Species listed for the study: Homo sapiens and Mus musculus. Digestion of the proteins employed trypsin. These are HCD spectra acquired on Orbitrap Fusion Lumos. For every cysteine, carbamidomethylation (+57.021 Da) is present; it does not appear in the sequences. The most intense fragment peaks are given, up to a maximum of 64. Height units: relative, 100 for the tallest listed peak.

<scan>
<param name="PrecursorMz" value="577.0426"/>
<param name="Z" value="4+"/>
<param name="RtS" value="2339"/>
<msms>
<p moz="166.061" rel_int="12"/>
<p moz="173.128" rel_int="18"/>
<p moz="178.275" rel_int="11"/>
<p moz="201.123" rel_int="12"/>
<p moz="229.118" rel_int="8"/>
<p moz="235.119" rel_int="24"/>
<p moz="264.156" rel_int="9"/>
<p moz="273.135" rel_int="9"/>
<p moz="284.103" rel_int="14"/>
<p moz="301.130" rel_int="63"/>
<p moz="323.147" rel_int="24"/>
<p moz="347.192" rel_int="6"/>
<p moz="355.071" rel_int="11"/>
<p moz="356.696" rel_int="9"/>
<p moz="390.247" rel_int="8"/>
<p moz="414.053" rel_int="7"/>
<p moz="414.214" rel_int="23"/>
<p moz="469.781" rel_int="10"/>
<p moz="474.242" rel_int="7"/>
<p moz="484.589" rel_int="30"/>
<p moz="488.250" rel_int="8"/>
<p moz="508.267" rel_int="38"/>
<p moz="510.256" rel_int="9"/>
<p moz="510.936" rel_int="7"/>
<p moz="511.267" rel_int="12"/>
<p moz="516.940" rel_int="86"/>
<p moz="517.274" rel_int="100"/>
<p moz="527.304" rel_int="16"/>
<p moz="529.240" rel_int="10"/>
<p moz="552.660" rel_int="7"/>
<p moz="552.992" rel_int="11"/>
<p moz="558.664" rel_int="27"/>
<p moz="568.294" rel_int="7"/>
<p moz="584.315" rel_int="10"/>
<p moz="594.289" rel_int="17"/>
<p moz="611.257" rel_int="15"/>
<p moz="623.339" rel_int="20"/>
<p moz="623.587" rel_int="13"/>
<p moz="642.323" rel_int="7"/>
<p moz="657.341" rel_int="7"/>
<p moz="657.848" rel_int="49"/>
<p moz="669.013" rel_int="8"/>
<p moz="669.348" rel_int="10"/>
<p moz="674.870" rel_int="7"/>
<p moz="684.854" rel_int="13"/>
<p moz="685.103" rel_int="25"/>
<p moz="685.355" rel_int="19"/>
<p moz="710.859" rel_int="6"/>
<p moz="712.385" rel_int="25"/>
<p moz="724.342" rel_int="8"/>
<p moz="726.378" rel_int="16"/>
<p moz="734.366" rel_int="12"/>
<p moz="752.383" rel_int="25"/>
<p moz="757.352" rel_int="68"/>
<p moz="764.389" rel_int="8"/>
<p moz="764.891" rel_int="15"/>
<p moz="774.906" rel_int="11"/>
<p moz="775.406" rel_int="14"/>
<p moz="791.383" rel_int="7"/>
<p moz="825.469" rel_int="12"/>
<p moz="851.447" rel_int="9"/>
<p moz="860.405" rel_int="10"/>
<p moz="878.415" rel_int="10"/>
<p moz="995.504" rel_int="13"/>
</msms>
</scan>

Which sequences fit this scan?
{"YHIDLDPHFNDILGQHSRK": 0.99}

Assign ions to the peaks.
* 517.274 = y13+++ M+1
* 516.940 = y13+++
* 757.352 = b6
* 301.130 = b2
* 657.848 = y11++
* 484.589 = y12+++
* 712.385 = y6
* 235.119 = int(PH)
* 323.147 = int(GQH)
* 414.214 = b3
* 527.304 = y4
* 726.378 = y12++
* 611.257 = int(PHFND)
* 775.406 = y13++ M+1
* 825.469 = y7
* 201.123 = int(ID-CO)
* 774.906 = y13++
* 529.240 = b4
* 669.348 = y17+++ M+1
* 469.781 = y8++
* 584.315 = y10++
* 273.135 = a2
* 264.156 = y4++
* 356.696 = y6++
* 724.342 = int(PHFNDI)
* 390.247 = y3
* 229.118 = int(ID)
* 669.013 = y17+++
* 642.323 = b5
Probably co-isolated: RFGFPEGSVELYAEK (3+, m/z 576.96): y3 347.192, b4 508.267, y4 510.256, y5 623.339, b6 734.366, y6 752.383, b7 791.383, y7 851.447, b8 878.415, y9 995.504